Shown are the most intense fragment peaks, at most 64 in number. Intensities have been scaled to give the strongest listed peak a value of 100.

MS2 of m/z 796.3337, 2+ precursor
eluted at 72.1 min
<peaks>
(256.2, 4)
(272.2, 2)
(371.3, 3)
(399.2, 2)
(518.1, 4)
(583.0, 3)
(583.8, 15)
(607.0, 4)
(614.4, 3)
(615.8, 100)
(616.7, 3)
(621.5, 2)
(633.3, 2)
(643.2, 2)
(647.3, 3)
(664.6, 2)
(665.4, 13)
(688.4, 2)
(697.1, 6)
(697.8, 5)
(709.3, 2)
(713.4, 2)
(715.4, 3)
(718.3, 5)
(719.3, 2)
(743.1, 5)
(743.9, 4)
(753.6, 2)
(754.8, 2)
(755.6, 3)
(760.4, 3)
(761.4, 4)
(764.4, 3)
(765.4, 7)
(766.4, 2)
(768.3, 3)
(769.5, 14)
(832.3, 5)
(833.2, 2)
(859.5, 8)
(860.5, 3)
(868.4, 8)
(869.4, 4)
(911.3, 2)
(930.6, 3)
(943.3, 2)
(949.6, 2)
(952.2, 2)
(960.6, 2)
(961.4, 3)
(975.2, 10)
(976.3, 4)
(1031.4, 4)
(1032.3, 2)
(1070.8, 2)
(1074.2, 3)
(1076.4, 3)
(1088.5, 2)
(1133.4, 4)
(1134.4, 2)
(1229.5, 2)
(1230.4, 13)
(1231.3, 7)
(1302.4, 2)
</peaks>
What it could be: {"FDVPGDENAEM[+15.9949]DAR[+10.0083]": "99%"}
Chemical formula: C58[13C]6H96N14[15N]4O27S; Theoretical neutral mass: 1590.6496 Da; Mass error: +2.1 ppm; Bonds covered: 11 of 13; Neutral mass: 1590.653 Da
Assigned peaks: y2 at 256.2, y3 at 371.3, y4 at 518.1, y11++ at 615.8, y5 at 647.3, y12++ at 665.4, y6 at 718.3, y6 isotope at 719.3, y7 at 832.3, y7 isotope at 833.2, y8-H2O at 943.3, y8 at 961.4, y9 at 1076.4, y10 at 1133.4, y10 isotope at 1134.4, y11 at 1230.4, y11 isotope at 1231.3

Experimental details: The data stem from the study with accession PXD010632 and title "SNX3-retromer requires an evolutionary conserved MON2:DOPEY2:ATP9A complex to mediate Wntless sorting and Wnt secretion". The sample material stems from Homo sapiens. Proteolytic enzyme: trypsin. Fragmentation was carried out by CID, with LTQ Orbitrap Velos as the instrument. Low-resolution MS/MS; allow 0.5 m/z on fragment masses.